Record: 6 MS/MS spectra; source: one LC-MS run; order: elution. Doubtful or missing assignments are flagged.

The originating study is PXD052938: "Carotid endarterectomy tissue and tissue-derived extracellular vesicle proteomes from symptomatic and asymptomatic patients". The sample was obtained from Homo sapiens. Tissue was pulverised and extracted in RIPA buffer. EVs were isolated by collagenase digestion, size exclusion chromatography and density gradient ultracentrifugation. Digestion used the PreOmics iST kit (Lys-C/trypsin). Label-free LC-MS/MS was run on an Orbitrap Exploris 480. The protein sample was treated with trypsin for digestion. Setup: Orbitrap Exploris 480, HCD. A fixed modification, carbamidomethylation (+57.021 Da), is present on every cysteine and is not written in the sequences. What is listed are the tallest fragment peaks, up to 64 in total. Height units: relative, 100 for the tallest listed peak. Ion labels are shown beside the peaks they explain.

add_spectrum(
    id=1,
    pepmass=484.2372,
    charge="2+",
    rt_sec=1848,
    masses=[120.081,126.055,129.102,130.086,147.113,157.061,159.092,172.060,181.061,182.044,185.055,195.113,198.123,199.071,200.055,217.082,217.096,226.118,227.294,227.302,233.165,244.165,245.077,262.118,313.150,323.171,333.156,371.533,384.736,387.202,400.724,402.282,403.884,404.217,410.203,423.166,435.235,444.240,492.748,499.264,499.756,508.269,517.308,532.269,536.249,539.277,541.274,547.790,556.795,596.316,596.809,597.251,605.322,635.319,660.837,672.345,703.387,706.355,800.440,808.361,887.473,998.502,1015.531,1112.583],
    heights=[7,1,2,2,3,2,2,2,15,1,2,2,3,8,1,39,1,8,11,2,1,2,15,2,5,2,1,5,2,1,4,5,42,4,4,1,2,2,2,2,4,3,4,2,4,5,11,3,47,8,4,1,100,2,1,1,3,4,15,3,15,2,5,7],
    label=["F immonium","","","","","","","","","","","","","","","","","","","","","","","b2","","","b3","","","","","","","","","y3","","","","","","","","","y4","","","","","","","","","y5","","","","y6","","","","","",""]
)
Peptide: FNAVLCSR[+0.9840]
Estimated probability: 35%
Other candidates: anything else (65%)

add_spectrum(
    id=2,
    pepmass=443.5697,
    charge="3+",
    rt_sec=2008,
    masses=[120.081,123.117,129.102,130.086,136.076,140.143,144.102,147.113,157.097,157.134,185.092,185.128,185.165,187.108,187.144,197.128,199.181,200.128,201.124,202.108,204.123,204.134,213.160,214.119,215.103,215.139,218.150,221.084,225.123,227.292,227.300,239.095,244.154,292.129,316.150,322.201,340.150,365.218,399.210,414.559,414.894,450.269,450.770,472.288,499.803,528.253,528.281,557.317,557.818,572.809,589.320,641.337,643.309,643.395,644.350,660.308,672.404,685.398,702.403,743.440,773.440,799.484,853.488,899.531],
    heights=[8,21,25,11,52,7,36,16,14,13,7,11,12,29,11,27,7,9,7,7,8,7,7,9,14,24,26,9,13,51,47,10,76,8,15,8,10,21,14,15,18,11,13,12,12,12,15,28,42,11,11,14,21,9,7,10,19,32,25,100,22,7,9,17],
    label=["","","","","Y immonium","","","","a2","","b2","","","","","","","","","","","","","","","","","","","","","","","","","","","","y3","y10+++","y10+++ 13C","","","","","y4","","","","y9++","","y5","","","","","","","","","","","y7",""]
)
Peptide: SPYQLVLQ[+0.9840]HSR
Estimated probability: 70%
Other candidates: anything else (30%)

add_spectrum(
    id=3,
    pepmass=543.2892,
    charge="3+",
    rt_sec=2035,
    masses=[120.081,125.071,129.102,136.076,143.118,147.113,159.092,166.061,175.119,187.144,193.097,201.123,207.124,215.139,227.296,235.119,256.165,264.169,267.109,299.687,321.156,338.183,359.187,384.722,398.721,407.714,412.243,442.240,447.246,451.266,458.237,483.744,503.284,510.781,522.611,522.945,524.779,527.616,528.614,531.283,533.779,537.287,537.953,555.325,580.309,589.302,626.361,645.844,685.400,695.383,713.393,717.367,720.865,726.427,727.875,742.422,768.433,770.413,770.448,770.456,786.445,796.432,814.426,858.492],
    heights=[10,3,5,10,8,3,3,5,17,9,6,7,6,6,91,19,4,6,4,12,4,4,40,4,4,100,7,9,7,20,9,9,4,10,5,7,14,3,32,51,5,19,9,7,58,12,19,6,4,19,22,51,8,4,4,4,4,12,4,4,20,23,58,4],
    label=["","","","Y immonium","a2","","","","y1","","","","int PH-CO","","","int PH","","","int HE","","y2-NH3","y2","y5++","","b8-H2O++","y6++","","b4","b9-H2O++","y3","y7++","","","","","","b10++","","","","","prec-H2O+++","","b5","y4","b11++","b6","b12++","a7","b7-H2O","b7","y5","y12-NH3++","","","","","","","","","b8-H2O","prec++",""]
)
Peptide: GLRDIASTPHELYR
Estimated probability: 99%

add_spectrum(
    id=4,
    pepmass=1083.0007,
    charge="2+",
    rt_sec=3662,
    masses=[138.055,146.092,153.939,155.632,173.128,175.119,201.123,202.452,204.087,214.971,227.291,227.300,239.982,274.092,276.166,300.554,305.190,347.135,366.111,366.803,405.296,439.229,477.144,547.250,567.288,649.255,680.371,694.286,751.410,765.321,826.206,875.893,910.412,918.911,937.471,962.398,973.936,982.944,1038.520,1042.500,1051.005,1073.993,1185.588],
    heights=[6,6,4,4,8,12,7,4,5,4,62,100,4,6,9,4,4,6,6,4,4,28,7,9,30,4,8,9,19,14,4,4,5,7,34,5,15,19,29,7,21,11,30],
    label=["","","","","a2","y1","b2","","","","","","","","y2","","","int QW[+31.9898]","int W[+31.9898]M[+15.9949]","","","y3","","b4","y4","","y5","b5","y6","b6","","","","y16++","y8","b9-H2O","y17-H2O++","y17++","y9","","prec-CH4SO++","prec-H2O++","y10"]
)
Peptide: SLQW[+31.9898]M[+15.9949]AGGTFTGEALQYTR
Estimated probability: 90%

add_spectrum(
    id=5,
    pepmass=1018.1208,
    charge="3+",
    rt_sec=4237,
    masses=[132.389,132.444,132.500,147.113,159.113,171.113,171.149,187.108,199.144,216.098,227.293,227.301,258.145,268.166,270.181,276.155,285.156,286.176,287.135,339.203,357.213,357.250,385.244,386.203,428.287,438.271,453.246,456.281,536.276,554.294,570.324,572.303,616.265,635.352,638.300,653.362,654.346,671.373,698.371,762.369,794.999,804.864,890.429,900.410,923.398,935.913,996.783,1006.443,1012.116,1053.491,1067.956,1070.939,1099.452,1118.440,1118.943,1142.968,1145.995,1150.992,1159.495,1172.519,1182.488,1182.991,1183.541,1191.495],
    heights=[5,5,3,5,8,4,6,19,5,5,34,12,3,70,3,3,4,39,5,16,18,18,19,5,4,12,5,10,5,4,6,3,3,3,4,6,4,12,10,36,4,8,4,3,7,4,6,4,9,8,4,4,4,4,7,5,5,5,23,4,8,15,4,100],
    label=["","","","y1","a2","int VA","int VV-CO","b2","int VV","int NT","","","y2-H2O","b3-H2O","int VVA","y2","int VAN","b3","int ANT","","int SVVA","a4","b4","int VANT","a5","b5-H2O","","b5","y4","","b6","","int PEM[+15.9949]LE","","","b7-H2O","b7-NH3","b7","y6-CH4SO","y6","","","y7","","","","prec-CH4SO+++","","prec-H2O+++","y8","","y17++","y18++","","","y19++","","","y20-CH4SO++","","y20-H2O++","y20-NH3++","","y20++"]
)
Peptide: VSVVANTPSGPVEAFDFDEYQPEM[+15.9949]LEK with a potassium ion in place of a proton (+37.956 Da); the site is not settled
Estimated probability: 90%

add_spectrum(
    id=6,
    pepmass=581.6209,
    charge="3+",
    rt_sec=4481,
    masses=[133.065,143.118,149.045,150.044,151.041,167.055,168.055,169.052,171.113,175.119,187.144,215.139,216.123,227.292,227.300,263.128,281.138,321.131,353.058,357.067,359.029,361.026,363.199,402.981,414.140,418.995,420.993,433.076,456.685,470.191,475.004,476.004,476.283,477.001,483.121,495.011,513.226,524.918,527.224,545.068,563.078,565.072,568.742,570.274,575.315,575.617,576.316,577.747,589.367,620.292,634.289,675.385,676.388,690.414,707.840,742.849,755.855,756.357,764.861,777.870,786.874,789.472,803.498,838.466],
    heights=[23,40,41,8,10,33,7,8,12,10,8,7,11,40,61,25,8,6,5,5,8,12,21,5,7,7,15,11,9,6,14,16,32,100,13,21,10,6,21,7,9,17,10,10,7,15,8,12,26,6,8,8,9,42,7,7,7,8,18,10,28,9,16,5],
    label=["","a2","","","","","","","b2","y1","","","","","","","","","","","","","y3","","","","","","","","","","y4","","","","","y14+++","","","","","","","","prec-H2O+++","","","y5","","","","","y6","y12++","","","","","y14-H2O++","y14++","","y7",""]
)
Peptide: GLGTDEESILTLLTSR with a calcium ion in place of two protons (+37.947 Da) (unlocalised)
Estimated probability: 90%